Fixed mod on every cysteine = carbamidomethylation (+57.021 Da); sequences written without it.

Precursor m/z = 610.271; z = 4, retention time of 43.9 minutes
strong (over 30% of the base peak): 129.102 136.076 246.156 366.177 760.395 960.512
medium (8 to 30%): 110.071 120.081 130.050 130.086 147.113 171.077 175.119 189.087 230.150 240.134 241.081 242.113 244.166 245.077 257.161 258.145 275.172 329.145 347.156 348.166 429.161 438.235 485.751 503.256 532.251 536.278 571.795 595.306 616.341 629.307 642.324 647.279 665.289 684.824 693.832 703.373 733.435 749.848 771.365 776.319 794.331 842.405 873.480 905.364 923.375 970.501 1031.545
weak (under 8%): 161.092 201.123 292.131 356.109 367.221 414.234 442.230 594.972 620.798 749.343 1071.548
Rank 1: EVHPSDEEEEDATKAEGFYQK, 99%
Calculated monoisotopic mass: 2437.0557 Da | Matched intensity: 57% | Bond coverage: 15 of 20 | Species: Homo sapiens | Order taken from the database: E1-H3, P4-D6, G17-F18
Peak identities: 129.102 -> y1-H2O+; 136.076 -> imm Y; 366.177 -> b3+; 348.166 -> b3-H2O+; 794.331 -> b7+; 629.307 -> y11++; 923.375 -> b8+; 776.319 -> b7-H2O+; 842.405 -> y7+; 147.113 -> y1+; 110.071 -> imm H; 693.832 -> y12++; 642.324 -> y5+; 258.145 -> y2-NH3+; 120.081 -> imm F; 647.279 -> b6-H2O+; 771.365 -> y6+; 665.289 -> b6+; 130.086 -> y1-NH3+; 684.824 -> y12-H2O++; 905.364 -> b8-H2O+; 970.501 -> y8+; 438.235 -> y3+; 257.161 -> y2-H2O+; 571.795 -> y10++; 245.077 -> internal DE; 532.251 -> b5-H2O+; 275.172 -> y2+; 230.150 -> internal TK; 429.161 -> internal PSDE; 485.751 -> y8++; 536.278 -> y9++; 749.848 -> y13-H2O++ 13C; 201.123 -> a2+; 292.131 -> internal YQ; 620.798 -> y11-NH3++; 749.343 -> y13-H2O++; 1071.548 -> y9+

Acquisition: Source species: Homo sapiens. Experimental condition: clinical group: histologically normal; time: adult; material: frontal cortex; extract: basic reversed-phase peptide fractionation; method: basic reversed-phase fractionation, LTQ Orbitrap Elite; fraction: 03. The peptide ions were fragmented by HCD.